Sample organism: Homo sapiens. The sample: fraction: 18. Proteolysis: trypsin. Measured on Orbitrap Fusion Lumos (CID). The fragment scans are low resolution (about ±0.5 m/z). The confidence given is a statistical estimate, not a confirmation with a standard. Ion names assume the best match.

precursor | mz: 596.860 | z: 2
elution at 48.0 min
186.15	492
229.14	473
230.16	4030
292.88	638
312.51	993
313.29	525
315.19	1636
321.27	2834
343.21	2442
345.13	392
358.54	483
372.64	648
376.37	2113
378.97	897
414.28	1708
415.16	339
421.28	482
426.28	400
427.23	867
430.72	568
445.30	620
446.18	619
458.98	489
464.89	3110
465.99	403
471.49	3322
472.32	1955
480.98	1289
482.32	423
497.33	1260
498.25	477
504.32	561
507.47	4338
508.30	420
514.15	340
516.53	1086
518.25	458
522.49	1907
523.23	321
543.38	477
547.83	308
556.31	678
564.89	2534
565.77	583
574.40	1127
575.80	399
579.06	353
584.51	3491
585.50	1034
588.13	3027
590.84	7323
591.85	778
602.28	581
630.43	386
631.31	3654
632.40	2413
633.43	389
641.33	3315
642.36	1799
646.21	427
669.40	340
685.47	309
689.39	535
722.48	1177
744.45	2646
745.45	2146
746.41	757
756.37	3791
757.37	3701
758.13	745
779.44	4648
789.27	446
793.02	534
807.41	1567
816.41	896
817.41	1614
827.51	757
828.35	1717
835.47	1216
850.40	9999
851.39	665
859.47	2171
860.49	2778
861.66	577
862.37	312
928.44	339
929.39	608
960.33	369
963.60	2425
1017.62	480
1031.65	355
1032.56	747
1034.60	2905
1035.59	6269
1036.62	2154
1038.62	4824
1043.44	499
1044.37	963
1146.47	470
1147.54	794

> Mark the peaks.
315.19 [a1+]; 343.21 [b1+]; 376.37 [y1+]; 414.28 [b2+]; 415.16 [b2+ 13C]; 471.49 [b3+]; 504.32 [y2+]; 574.40 [y3-NH3+ or a4+]; 588.13 [precursor-H2O++]; 602.28 [b4+]; 689.39 [b5+]; 722.48 [y4+]; 779.44 [y5+]; 817.41 [b6+]; 850.40 [y6+]; 851.39 [y6+ 13C]

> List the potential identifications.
{"[TMT6plex]-IAGMSQK[TMT6plex]": "high"}

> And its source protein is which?
E3 ubiquitin-protein ligase RAD18 (RAD18, Q9NS91), residues 364 to 370.